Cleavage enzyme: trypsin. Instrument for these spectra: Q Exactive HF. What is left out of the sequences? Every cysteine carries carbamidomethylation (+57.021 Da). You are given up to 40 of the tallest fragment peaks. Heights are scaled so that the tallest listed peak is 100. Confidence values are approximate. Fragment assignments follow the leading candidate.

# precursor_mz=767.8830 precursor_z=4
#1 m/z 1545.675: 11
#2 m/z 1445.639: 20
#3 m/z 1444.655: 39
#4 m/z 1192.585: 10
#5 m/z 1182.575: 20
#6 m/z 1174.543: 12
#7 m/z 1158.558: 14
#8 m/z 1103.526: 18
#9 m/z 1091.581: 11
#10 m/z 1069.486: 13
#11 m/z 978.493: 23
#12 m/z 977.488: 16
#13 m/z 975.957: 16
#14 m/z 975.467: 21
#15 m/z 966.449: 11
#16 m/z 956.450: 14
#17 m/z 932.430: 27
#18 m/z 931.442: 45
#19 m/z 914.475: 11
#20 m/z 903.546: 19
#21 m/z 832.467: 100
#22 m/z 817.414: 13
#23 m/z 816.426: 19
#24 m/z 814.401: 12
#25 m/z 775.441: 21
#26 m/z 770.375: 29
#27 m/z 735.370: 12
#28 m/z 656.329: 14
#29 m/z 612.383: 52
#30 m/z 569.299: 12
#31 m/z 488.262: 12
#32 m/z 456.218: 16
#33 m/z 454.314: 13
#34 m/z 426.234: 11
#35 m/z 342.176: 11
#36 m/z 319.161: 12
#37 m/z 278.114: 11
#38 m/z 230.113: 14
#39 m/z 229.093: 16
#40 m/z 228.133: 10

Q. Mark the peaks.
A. 278.114 -> int. GYG, 319.161 -> y3, 454.314 -> b4, 456.218 -> y4, 569.299 -> y5, 612.383 -> b6, 656.329 -> y6, 770.375 -> y7, 775.441 -> b7, 832.467 -> b8, 956.450 -> y8, 966.449 -> y17-H2O++, 975.467 -> y17++, 1069.486 -> y19++, 1103.526 -> y9, 1444.655 -> y12, 1545.675 -> y13

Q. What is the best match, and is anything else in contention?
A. RVVVTGYGVTSPIGHTPEDFWNSLHDGK - 0.99

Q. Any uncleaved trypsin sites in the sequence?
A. 1 left uncut: after R1.

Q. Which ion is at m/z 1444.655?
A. m/z 1444.655 corresponds to y12, i.e. the last 12 residues (PEDFWNSLHDGK), charge 1+.

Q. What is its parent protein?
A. 3-oxoacyl-[acyl-carrier-protein] synthase 2 (fabF, A0AAX1K2D4), residues 5 to 32.